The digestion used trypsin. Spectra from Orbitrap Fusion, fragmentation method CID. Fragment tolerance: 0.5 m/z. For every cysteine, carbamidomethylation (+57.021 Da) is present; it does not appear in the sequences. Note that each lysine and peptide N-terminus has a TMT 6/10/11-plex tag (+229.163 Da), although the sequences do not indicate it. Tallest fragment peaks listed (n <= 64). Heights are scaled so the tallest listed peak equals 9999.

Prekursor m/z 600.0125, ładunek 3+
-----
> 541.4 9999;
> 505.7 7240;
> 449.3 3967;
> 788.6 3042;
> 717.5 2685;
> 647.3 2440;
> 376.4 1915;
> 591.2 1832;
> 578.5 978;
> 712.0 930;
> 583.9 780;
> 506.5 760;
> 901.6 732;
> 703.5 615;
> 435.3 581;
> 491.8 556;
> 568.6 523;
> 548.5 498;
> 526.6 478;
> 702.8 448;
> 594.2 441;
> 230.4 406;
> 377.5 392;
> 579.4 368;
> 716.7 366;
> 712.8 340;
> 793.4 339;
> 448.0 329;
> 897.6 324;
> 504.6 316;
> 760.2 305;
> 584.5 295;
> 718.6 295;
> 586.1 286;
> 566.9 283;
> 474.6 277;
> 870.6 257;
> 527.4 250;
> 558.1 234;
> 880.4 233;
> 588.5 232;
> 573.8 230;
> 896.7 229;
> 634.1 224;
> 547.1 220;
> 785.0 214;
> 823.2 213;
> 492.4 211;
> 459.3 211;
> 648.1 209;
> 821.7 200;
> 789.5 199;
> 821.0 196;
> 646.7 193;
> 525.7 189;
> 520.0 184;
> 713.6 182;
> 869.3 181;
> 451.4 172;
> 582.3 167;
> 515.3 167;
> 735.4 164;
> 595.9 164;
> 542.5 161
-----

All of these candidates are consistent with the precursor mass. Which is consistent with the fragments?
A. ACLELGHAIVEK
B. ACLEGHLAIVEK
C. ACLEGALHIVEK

Option B: ACLEGHLAIVEK.

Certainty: 0.99
What each peak is: 376.4 -> y1, 377.5 -> y1+i, 449.3 -> b6^2, 505.7 -> b7^2, 541.4 -> b8^2, 548.5 -> y8^2, 647.3 -> b10^2, 703.5 -> b4, 712.0 -> b11^2, 717.5 -> y4, 718.6 -> y4+i, 788.6 -> y5, 789.5 -> y5+i, 897.6 -> b6, 901.6 -> y6